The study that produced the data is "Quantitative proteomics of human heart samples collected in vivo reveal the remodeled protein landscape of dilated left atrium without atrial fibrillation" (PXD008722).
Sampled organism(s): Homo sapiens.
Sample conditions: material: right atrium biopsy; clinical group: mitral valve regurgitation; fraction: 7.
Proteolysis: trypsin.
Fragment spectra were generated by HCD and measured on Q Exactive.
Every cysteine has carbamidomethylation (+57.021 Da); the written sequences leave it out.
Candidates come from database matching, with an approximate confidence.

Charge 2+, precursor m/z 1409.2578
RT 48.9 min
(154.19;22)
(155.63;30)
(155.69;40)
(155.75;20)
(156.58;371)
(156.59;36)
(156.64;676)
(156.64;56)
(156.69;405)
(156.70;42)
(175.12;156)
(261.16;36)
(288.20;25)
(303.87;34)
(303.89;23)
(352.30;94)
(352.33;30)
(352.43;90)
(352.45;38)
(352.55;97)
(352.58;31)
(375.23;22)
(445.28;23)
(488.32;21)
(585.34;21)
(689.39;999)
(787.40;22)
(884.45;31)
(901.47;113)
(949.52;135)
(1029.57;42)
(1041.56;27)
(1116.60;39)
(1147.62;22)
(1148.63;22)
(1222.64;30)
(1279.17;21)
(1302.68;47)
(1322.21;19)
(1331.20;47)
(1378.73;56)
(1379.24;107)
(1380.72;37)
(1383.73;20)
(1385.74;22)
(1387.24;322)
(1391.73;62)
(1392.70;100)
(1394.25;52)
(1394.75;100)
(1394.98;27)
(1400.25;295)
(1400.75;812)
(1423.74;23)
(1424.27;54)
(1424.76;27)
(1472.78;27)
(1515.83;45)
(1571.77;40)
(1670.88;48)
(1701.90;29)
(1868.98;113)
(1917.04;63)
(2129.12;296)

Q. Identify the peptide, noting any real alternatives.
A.
#1 LFIAYQGRPTPTAVWSKPDSNLSLR [high]

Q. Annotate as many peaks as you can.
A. y1 175.12, b2 261.16, y2 288.20, y3 375.23, b4 445.28, y4 488.32, y5-17 585.34, y6 689.39, y7-17 787.40, y8-17 884.45, y8 901.47, b8 949.52, y9 1029.57, y19(2+) 1041.56, y10 1116.60, b10 1147.62, b10 M+1 1148.63, y22(2+) 1222.64, y23(2+) 1279.17, y11 1302.68, y12-18 1383.73, parent-18(2+) 1400.25, parent-17(2+) 1400.75, y13 1472.78, b14 1515.83, y15 1670.88, b15 1701.90, y17 1868.98, b17 1917.04, b19 2129.12

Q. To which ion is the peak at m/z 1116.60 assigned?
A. The peak at m/z 1116.60 is assigned to y10, which represents the last 10 residues (SKPDSNLSLR), charge 1+.

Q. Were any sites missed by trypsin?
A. No.